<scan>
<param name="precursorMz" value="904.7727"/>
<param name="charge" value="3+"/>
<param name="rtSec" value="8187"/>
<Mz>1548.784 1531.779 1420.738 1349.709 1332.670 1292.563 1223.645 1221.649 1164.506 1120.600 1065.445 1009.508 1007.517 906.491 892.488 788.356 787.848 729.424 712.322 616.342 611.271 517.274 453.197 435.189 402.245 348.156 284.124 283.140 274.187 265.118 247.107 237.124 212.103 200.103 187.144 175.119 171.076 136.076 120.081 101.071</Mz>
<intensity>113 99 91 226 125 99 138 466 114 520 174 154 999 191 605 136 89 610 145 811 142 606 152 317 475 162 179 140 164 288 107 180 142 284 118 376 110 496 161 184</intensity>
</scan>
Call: YTTSPADAGSNVGAAQTLDYVVQ(deam)QVR, probability 0.90 or YTTSPADAGSNVGAAQTLDYVVQQ(deam)VR, probability 0.05
Mods: deamidation on Q23
Error: -2.8 ppm
Share of listed intensity explained: 71%
Cleavages seen: 14 of 25
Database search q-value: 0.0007
Observed mass: 2711.296 Da
Labelled peaks (best match):
101.071	imm Q
136.076	imm Y
175.119	y1
200.103	internal AQ
237.124	a2
247.107	b2-H2O
265.118	b2
274.187	y2
284.124	internal PAD
348.156	b3-H2O
402.245	y3
435.189	b4-H2O
453.197	b4
729.424	y6
892.488	y7
1007.517	y8
1065.445	b11
1120.600	y9
1164.506	b12
1221.649	y10
1292.563	b14
1332.670	y11-NH3
1349.709	y11
1420.738	y12
1531.779	y14-NH3
1548.784	y14

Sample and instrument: Enzyme used for proteolysis: trypsin. Instrument and fragmentation method: Q Exactive HF, HCD.